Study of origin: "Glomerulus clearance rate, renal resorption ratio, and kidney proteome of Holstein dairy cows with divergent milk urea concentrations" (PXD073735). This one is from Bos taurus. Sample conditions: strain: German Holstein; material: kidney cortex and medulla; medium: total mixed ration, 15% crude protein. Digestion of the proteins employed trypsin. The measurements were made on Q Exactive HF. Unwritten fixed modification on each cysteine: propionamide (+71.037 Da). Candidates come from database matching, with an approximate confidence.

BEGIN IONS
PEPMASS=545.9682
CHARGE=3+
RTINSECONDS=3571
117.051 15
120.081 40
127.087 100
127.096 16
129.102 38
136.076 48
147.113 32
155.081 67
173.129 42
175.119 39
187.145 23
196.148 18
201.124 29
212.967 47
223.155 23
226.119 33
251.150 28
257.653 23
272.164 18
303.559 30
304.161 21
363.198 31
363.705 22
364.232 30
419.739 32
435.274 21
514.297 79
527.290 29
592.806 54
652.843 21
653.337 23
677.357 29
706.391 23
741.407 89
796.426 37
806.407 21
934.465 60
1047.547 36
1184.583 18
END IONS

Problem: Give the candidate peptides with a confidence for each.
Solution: GPALIHIQEYPIER, high

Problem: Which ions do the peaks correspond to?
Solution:
* 127.087 = a2
* 741.407 = y12^2+
* 514.297 = y4
* 155.081 = b2
* 934.465 = y7
* 592.806 = y9^2+
* 136.076 = immonium Y
* 175.119 = y1
* 1047.547 = y8
* 226.119 = b3
* 364.232 = int(LIH)
* 677.357 = y5
* 251.150 = int(IH)
* 223.155 = int(IH-28)
* 257.653 = y4^2+
* 304.161 = y2
* 806.407 = y6
* 435.274 = int(ALIH)